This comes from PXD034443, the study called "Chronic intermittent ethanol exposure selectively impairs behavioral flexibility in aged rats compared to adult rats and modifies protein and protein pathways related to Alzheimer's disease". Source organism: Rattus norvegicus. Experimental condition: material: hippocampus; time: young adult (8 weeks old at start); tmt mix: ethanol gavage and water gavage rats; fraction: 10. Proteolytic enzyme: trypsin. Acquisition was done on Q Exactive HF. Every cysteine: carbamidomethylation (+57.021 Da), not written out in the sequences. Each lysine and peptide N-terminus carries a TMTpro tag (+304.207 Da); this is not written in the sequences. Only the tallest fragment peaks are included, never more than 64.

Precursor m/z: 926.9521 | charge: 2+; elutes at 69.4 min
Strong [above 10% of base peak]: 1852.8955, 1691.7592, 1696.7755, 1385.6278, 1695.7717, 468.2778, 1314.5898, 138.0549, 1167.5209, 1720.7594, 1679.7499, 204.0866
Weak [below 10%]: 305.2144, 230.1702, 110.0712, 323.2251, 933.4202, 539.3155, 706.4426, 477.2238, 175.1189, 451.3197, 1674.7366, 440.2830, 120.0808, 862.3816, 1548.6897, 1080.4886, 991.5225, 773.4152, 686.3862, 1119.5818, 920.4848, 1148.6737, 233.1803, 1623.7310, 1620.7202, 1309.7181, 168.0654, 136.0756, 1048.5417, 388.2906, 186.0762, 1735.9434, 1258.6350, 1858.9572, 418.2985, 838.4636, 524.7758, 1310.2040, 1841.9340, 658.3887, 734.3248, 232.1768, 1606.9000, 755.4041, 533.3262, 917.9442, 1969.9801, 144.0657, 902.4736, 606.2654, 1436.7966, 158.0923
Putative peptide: YAFSFAGAQEACAR, near certain, 99%
Elemental formula: C76[13C]7H122N20[15N]2O24S; Mass error: -0.1 ppm; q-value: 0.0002; Protein match: Brevican core protein (Bcan, P55068); Position in protein: 167-180; Taxon: Rattus norvegicus; Residues the ladder does not order: A11-A13
Annotation:
175.1189,y1 +R
477.2238,y4 +ACA
606.2654,y5 +E
734.3248,y6 +Q
862.3816,y8 +GA
933.4202,y9 +A
1080.4886,y10 +F
1167.5209,y11 +S
1314.5898,y12 +F
1385.6278,y13 +A
468.2778,b1 +Y
539.3155,b2 +A
686.3862,b3 +F
773.4152,b4 +S
920.4848,b5 +F
991.5225,b6 +A
1048.5417,b7 +G
1119.5818,b8 +A
158.0923,y1-NH3
755.4041,b4-H2O
902.4736,b5-H2O
440.2830,a1
658.3887,a3
917.9442,prec-H2O^2+
1852.8955,prec
120.0808,imm. F
136.0756,imm. Y
305.2144,whole tag